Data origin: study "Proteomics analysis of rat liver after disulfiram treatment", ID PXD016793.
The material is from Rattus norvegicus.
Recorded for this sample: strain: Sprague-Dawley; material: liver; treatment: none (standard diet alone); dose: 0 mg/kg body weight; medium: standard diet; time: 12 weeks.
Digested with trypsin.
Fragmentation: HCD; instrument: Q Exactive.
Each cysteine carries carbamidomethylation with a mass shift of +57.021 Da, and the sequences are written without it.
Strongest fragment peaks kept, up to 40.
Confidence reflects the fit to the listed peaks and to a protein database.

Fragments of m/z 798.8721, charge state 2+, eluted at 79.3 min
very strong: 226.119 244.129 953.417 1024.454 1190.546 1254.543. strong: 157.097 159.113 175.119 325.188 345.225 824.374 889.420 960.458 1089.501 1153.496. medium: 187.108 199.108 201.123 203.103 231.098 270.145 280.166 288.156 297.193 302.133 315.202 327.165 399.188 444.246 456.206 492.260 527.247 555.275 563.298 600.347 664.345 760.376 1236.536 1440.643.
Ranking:
- GVSVTEAECTAM[Oxidation]GLR (secure, 99%)
PTMs: oxidation on M12
Monoisotopic mass: 1595.7283 Da
Error: +0.8 ppm
Bond coverage: 12 of 14
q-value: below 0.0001
Taxon: Rattus norvegicus
Precursor neutral mass: 1595.730 Da
Order not fixed by the main ion series: G1-V2, G13-L14
Assignments: 157.097 is b(2), 159.113 is int(VS-CO), 175.119 is y(1), 187.108 is int(VS), 201.123 is int(VT), 203.103 is int(TE-CO), 226.119 is b(3)-H2O, 231.098 is int(TE), 244.129 is b(3), 270.145 is int(SVT-H2O), 288.156 is int(SVT), 302.133 is int(TEA), 325.188 is b(4)-H2O, 345.225 is y(3), 444.246 is b(5), 492.260 is y(4), 555.275 is b(6)-H2O, 563.298 is y(5), 600.347 is y(6)-CH4SO, 664.345 is y(6), 760.376 is y(7)-CH4SO, 824.374 is y(7), 889.420 is y(8)-CH4SO, 953.417 is y(8), 960.458 is y(9)-CH4SO, 1024.454 is y(9), 1089.501 is y(10)-CH4SO, 1153.496 is y(10), 1190.546 is y(11)-CH4SO, 1236.536 is y(11)-H2O, 1254.543 is y(11), 1440.643 is y(13)